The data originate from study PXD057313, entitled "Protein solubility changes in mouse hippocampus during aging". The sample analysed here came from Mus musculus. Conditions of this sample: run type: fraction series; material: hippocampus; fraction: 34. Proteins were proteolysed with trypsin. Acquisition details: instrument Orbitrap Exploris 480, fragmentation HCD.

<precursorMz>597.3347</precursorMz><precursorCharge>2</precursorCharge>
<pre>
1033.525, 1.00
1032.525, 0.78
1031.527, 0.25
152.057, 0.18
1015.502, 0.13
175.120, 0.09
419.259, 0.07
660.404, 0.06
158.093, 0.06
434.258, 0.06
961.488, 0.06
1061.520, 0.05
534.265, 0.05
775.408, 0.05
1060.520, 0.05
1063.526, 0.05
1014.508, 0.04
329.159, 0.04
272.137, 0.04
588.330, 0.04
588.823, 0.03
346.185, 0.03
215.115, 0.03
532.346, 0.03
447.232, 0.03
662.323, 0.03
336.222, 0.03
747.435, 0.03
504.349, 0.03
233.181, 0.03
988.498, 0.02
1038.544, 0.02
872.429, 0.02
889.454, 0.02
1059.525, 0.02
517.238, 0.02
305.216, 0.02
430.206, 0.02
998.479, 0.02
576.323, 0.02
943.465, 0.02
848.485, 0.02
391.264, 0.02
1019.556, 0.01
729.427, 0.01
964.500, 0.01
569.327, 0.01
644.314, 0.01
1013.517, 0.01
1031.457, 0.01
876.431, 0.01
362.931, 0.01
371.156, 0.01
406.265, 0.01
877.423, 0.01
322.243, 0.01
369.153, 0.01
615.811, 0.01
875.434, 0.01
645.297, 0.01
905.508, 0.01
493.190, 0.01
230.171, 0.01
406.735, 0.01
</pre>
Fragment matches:
175.120	y1
346.185	y4
447.232	y5
534.265	y6
662.323	y7
775.408	y8
419.259	b1
532.346	b2
660.404	b3
747.435	b4
848.485	b5
905.508	b6
1019.556	b8
158.093	y1-17
215.115	y2-17
272.137	y3-17
329.159	y4-17
430.206	y5-17
517.238	y6-17
644.314	y7-18
645.297	y7-17
729.427	b4-18
391.264	a1
504.349	a2
588.330	p-18(2+)
588.823	p-17(2+)
305.216	intact tag
Proposed peptide: (+304.21)-NLQSTGGGR (confident)
Modified residues: a TMTpro tag on the N-terminus
Theoretical neutral mass: 1192.6485 Da
Matched intensity: 23%
Cleavages seen: 7 of 8
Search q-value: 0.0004
Organism: Mus musculus
Order taken from the database: none